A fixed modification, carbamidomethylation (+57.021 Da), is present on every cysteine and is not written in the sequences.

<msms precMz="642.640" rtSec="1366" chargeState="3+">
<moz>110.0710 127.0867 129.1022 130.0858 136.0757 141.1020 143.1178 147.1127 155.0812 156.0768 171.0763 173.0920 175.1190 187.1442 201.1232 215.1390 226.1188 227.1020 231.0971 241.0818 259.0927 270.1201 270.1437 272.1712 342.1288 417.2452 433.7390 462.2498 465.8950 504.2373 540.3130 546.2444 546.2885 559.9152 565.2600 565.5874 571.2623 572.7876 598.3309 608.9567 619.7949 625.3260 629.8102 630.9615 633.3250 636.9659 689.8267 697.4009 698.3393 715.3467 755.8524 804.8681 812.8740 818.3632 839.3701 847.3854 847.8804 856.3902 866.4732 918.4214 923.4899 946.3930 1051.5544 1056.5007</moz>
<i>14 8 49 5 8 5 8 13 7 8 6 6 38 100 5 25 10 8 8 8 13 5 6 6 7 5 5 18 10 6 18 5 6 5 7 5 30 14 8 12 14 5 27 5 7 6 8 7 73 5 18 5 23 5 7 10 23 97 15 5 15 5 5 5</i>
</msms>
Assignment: TLSNDHNAQNERELER
Est. probability: 0.99
Mods: none
Share of listed intensity explained: 59%
Protein: [Pyruvate dehydrogenase [acetyl-transferring]]-phosphatase 1, mitochondrial (PDP1, Q9P0J1)
Residues: 309-324
Taxon: Homo sapiens
Observed mass: 1924.898 Da
What each peak is:
187.1442 → a2
856.3902 → y14++
698.3393 → y11++
175.1190 → y1
571.2623 → y14+++
629.8102 → y10++
215.1390 → b2
847.8804 → y14-NH3++
812.8740 → y13++
755.8524 → y12++
572.7876 → y9++
110.0710 → imm H
608.9567 → y15+++
847.3854 → y14-H2O++
689.8267 → y11-NH3++
636.9659 → p-NH3+++
546.2885 → y4
1056.5007 → y8-NH3
201.1232 → LS internal
417.2452 → y3

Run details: organism=Homo sapiens. Conditions of this sample: clinical group: histologically normal; time: adult; material: frontal cortex; extract: basic reversed-phase peptide fractionation; method: basic reversed-phase fractionation, LTQ Orbitrap Elite; fraction: 03. Fragmentation was carried out by HCD.